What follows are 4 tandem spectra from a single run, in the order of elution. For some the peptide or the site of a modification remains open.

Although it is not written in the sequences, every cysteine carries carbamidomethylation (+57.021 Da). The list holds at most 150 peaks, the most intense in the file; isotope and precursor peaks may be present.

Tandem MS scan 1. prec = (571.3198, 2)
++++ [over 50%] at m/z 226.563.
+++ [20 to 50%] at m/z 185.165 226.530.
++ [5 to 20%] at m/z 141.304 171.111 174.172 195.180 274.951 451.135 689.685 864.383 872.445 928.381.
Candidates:
#1 IGVNLQNQQK [toss-up, 60%]
Neutral mass: 1140.625 Da
Annotation:
171.111	b(2)
872.445	y(7)

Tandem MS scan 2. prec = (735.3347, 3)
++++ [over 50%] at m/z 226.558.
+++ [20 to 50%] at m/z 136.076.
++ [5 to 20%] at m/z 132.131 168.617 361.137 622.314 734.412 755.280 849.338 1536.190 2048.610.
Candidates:
#1 DMEKEESPLYGTAMGTGPYK [toss-up, 60%]
Neutral mass: 2202.982 Da
Annotation:
136.076	imm Y
622.314	y(6)
849.338	b(7)

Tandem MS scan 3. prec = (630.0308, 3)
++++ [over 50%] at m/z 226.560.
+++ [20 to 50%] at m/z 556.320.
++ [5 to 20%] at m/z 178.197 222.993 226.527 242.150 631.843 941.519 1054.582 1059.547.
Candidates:
#1 AGILGLTHALANSLGPNIR [very likely, 90%]
Neutral mass: 1887.071 Da
Annotation:
242.150	b(3)
556.320	y(5)
631.843	y(12)^2
941.519	y(9)
1054.582	y(10)

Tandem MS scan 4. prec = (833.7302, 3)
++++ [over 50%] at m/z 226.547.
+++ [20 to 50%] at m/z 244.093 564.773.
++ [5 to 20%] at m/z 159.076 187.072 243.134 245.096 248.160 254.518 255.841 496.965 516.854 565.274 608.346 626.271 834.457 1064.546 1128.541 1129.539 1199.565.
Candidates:
#1 DAGIDATWEVLEAPM(ox)EFFNVTK [very likely, 90%]
Neutral mass: 2498.169 Da
Annotation:
159.076	a(2)
187.072	b(2)
243.134	int LE
244.093	b(3)
245.096	int PM(ox)
248.160	y(2)
564.773	y(9)^2
565.274	y(9)^2 13C
608.346	y(5)
626.271	b(7)-H2O
1064.546	y(9)-CH4SO
1128.541	y(9)
1129.539	y(9) 13C
1199.565	y(10)

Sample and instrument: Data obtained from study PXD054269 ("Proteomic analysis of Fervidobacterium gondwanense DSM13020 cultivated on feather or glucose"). Taxon: Fervidobacterium gondwanense DSM 13020. Proteins extracted by bead-beating, short SDS-PAGE migration, single band excised, cysteine alkylation, trypsin digestion; peptides analysed on Orbitrap Exploris 480 in data-dependent mode; spectral counting quantification. Recorded for this sample: strain: DSM 13020; genome: CP126501. enzyme=trypsin. Run on Orbitrap Exploris 480.